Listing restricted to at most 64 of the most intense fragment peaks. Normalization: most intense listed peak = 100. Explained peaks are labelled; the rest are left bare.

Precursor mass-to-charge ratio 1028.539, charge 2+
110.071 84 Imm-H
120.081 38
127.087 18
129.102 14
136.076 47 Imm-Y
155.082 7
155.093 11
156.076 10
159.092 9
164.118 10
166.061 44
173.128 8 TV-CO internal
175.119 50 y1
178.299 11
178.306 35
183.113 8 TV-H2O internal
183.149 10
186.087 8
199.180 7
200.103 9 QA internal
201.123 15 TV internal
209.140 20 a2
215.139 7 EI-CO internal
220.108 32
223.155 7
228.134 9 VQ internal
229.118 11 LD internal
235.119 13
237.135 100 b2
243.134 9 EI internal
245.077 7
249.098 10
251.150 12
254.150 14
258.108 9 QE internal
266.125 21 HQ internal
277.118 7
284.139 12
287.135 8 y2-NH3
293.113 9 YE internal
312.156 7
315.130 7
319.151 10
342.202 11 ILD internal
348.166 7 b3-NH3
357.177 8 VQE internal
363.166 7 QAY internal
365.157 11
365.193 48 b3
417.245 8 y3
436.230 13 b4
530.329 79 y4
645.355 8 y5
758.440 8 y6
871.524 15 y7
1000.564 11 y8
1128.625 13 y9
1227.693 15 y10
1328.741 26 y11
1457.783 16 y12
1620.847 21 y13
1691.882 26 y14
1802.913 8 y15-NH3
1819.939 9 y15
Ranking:
1. VHQAYETVQEILDLLER: very high, 99%
Modified residues: none
Chemical formula: C91H146N24O30
Calculated mass: 2055.0637 Da
Intensity explained: 67%
Bonds covered: 14 of 16
From protein: Laminin subunit gamma-1 (O3P69_006102, A0AAW0U5X4)
Position in protein: 1556-1572

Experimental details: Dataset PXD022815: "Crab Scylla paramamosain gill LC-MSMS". Source species: Scylla paramamosain. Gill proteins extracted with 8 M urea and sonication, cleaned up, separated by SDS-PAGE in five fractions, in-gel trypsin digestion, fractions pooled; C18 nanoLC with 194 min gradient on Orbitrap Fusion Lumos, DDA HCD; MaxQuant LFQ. Enzyme used for proteolysis: trypsin. Acquisition details: instrument Orbitrap Fusion Lumos, fragmentation HCD.